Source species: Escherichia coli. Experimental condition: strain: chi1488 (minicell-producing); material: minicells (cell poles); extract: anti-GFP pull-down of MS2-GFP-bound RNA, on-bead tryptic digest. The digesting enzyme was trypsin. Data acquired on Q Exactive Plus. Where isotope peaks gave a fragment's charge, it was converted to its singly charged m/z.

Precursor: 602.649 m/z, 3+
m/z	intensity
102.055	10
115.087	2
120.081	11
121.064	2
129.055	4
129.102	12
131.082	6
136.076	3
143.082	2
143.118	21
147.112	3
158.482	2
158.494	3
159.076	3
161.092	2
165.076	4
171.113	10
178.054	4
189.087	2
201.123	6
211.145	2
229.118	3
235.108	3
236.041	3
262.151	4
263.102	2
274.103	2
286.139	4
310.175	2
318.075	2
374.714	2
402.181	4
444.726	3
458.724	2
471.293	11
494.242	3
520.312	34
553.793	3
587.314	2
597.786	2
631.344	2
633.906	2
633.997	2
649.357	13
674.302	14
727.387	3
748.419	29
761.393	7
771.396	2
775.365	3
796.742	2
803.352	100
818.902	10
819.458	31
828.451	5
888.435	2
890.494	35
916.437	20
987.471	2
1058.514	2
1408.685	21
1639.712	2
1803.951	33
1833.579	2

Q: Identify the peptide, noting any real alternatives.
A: TRATDEEIAAVEPLYK [almost certain, 99%]

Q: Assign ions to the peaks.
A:
803.352  b7
890.494  y8
520.312  y4
819.458  y7
748.419  y6
143.118  internal-AV-CO
916.437  b8
674.302  b6
649.357  y5
129.102  y1-H2O
171.113  internal-AV
102.055  imm(E)
201.123  internal-VE-CO
402.181  b7++
136.076  imm(Y)
147.112  y1
229.118  internal-VE
494.242  b9++
374.714  y6++
310.175  y2
211.145  internal-PL
143.082  internal-AA
888.435  a8
987.471  b9
458.724  b8++
631.344  y11++
1058.514  b10
115.087  internal-AA-CO

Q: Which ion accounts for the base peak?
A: At m/z 803.352: b7, corresponding to the first 7 residues (TRATDEE), charge 1+.

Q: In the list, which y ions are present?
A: y1, y2, y4, y5, y6, y7, y8 and y11.